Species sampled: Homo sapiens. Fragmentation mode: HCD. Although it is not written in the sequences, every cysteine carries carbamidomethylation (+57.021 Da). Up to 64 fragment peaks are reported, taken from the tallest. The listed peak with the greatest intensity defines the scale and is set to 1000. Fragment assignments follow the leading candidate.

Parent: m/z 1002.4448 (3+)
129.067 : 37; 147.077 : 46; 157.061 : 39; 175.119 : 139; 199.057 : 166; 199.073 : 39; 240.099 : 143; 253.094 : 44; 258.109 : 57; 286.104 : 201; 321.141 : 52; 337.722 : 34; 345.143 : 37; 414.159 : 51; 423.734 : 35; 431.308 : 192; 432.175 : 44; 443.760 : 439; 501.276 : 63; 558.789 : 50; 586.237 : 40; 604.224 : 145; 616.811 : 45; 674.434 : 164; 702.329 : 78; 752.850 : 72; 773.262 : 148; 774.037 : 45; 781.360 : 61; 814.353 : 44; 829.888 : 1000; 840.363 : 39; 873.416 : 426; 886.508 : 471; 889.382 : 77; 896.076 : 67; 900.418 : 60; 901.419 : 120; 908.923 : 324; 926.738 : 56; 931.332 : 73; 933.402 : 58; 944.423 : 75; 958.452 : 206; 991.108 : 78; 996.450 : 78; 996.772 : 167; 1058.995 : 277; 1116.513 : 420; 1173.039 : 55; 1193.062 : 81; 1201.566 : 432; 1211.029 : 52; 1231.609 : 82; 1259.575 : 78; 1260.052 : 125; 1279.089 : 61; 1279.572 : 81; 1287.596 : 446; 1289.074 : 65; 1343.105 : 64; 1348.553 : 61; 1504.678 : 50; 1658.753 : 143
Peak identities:
| m/z | ion |
|---|---|
| 175.119 | y1 |
| 431.308 | y3 |
| 674.434 | y5 |
| 337.722 | y5^2+ |
| 886.508 | y7 |
| 443.760 | y7^2+ |
| 501.276 | y8^2+ |
| 558.789 | y9^2+ |
| 1231.609 | y10 |
| 702.329 | y12^2+ |
| 1504.678 | y13 |
| 752.850 | y13^2+ |
| 781.360 | y14^2+ |
| 1658.753 | y15 |
| 829.888 | y15^2+ |
| 873.416 | y16^2+ |
| 908.923 | y17^2+ |
| 958.452 | y18^2+ |
| 1058.995 | y20^2+ |
| 1116.513 | y21^2+ |
| 1173.039 | y22^2+ |
| 1201.566 | y23^2+ |
| 1287.596 | y25^2+ |
| 901.419 | y26^3+ |
| 944.423 | y27^3+ |
| 432.175 | b4 |
| 604.224 | b6 |
| 900.418 | y17-NH3^2+ |
| 1193.062 | y23-NH3^2+ |
| 1279.089 | y25-NH3^2+ |
| 1343.105 | y26-NH3^2+ |
| 157.061 | b2-H2O |
| 286.104 | b3-H2O |
| 414.159 | b4-H2O |
| 147.077 | a2 |
| 996.450 | prec-H2O^3+ |
| 996.772 | prec-NH3^3+ |
| 240.099 | internal-EQ-H2O |
| 258.109 | internal-EQ |
| 345.143 | internal-SEQ |
Peptide call: SSEQGDGLDNSVASPGTGDDDDPDKDKKR
Match probability: 99%
Alternative assignments: none
Molecular formula: C118H189N37O55
Monoisotopic mass: 3004.3130 Da
Error: -0.1 ppm
Explained intensity: 82%
Source protein: Homeobox protein Meis2 (MEIS2, O14770)
Location: 248-276
Neutral mass: 3004.313 Da
Order not shown by the fragments: G5-D6, N10-S11, G18-D19, P23-D24, K25-D26